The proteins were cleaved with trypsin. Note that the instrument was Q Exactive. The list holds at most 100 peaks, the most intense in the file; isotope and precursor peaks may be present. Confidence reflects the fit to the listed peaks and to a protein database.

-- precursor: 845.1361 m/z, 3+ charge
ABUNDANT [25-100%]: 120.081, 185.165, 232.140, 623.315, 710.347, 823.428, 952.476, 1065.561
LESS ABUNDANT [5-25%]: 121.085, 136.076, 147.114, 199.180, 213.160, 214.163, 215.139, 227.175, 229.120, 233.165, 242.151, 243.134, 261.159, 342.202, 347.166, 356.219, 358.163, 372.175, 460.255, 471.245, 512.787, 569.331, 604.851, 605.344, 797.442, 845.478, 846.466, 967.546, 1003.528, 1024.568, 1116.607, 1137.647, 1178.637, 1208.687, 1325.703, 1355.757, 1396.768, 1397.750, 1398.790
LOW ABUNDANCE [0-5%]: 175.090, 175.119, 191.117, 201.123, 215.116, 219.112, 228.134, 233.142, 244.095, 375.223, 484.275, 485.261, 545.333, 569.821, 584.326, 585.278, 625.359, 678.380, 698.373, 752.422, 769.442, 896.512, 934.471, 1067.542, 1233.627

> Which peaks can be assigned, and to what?
- y1 +R, 175.119
- y2 +G, 232.140
- y3 +D, 347.166
- y4 +L, 460.255
- y5 +Y, 623.315
- y6 +S, 710.347
- y7 +L, 823.428
- y8 +E, 952.476
- y9 +I, 1065.561
- y10 +L, 1178.637
- y11 +F, 1325.703
- b2 +LV, 213.160
- b3 +E, 342.202
- b4 +E, 471.245
- b5 +L, 584.326
- b7 +GG, 698.373
- b8 +V, 797.442
- b9 +V, 896.512
- b10 +A, 967.546
- b11 +G, 1024.568
- b12 +I, 1137.647
- b13 +A, 1208.687
- b14 +F, 1355.757
- y2-NH3, 215.116
- y8-H2O, 934.471
- a2, 185.165
- a8, 769.442
- int. AF-CO, 191.117
- int. LI-CO, 199.180
- int. LS, 201.123
- int. EL-CO, 215.139
- int. AF, 219.112
- int. LI, 227.175
- int. LGG, 228.134
- int. VE, 229.120
- int. FL-CO, 233.165
- int. AGI, 242.151
- int. EL, 243.134
- int. FL, 261.159
- int. LIE, 356.219
- int. VEE, 358.163
- int. EEL, 372.175
- immonium F, 120.081
- immonium Y, 136.076
- immonium F M+1, 121.085
- b2 M+1, 214.163
- y2 M+1, 233.142

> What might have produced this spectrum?
LVEELGGVVAGIAFLIELSYLDGR
Estimated probability: 0.99